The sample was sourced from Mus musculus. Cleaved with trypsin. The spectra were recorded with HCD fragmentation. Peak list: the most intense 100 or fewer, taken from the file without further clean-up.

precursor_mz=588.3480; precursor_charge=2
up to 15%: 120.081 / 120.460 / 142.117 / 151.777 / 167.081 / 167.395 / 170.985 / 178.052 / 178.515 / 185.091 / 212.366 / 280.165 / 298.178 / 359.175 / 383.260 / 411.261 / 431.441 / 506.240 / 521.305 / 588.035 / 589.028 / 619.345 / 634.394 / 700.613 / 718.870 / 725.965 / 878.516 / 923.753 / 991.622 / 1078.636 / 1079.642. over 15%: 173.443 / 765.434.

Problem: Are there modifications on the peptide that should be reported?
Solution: No.

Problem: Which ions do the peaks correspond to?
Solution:
- y6, 765.43
- b2, 185.09
- y9, 1078.64
- y7, 878.52
- b2-18, 167.08
- y5, 634.39
- y9 isotope, 1079.64
- b4, 411.26
- b3-18, 280.17
- int. MLN, 359.18
- b3, 298.18
- y4, 521.31
- int. MLNF, 506.24
- immonium F, 120.08

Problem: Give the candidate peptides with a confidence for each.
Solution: PSLLMLNFLK
Certainty: confident

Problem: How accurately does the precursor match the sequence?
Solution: Calculated m/z: 588.3465; error: +2.6 ppm.

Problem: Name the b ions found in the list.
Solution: b2, b3 and b4.